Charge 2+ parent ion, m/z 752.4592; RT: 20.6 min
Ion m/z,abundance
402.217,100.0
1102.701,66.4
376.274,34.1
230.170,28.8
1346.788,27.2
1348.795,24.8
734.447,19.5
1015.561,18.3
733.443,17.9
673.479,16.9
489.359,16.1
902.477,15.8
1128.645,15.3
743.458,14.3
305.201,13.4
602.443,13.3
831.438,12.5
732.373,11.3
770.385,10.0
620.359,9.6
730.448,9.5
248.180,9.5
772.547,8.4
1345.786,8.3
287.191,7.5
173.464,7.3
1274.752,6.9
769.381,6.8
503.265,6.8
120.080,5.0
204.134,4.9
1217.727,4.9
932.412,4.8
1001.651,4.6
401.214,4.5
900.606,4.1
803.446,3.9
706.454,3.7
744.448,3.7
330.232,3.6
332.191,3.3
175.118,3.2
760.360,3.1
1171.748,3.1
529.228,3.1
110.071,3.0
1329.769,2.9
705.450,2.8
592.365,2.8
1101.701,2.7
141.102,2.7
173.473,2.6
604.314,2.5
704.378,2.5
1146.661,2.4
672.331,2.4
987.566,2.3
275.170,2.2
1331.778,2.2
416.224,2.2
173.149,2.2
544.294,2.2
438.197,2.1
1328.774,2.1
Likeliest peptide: (tmt)-GN(deam)TTQVALIK(tmt)
Confidence: very strong
Close rivals: none found
Modified residues: a TMT 6/10/11-plex tag on the N-terminus, deamidation on N2 and a TMT 6/10/11-plex tag on K10; Monoisotopic mass: 1502.9074 Da; Precursor mass error: -2.4 ppm; Matched intensity: 62%; Backbone bonds with an ion: 9 of 9; Source protein: Putative 14-3-3 protein (CTHT_0054410, G0SBQ5); Position in protein: 52-61; Order not shown by the fragments: none
Peaks accounted for:
230.17  cleaved tag
287.19  b(1)
376.27  y(1)
402.22  b(2)
489.36  y(2)
503.27  b(3)
602.44  y(3)
604.31  b(4)
673.48  y(4)
704.38  a(5)
732.37  b(5)
743.46  precursor-H2O^2
772.55  y(5)
803.45  a(6)
831.44  b(6)
900.61  y(6)
902.48  b(7)
987.57  a(8)
1001.65  y(7)
1015.56  b(8)
1102.70  y(8)
1128.65  b(9)
1217.73  y(9)

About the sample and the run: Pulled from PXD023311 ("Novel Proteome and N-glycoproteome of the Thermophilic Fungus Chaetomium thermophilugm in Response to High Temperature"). The material is from Thermochaetoides thermophila. The protein sample was treated with trypsin for digestion. Note that the data were acquired on Q Exactive Plus with HCD fragmentation.